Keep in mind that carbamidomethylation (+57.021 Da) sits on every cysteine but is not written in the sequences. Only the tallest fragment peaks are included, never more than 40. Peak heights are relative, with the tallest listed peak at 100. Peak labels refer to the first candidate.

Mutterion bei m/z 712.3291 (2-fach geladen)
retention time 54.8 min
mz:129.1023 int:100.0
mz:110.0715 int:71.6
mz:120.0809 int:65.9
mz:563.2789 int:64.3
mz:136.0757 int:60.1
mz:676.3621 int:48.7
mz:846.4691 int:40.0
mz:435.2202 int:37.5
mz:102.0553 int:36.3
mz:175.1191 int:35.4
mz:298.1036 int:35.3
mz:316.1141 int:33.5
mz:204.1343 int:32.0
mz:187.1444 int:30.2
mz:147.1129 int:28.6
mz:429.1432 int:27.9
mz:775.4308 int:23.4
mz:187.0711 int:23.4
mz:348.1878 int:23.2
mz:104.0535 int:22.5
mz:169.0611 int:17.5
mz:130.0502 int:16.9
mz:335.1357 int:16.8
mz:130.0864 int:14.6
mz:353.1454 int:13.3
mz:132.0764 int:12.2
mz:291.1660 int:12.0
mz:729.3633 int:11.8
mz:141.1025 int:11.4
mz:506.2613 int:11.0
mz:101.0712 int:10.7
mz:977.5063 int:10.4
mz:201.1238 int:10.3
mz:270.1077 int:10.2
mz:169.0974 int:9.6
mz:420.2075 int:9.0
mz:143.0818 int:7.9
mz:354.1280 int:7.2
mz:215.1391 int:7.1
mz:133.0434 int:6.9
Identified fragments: 147.1129: y1, 204.1343: y2, 291.1660: y3, 348.1878: y4, 435.2202: y5, 506.2613: y6, 563.2789: y7, 676.3621: y8, 775.4308: y9, 846.4691: y10, 977.5063: y11, 187.0711: b2, 316.1141: b3, 129.1023: y1-H2O, 130.0864: y1-NH3, 169.0611: b2-H2O, 298.1036: b3-H2O, 429.1432: b4-H2O, 102.0553: a1, 104.0535: immonium M
Putative peptide: EGEMMAVLGASGSGK (prob. 0.99)
Formula: C57H98N16O22S2
Explained intensity: 60%
Bond coverage: 13 of 14
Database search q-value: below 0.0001
Precursor neutral mass: 1422.644 Da
Order taken from the database: E1-G2

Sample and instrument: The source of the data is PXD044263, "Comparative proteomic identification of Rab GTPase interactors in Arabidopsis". Taxonomy: Arabidopsis thaliana. Sample details: strain: Col-0; material: roots; treatment: naphthyl acetic acid; dose: 5 µM; time: 3 days after treatment (17 days growth); medium: 0.3x Murashige and Skoog, 1% sucrose, liquid; extract: anti-GFP co-immunoprecipitation of crosslinked microsomes. Proteins were proteolysed with trypsin. The mass spectrometer used for acquisition was Q Exactive.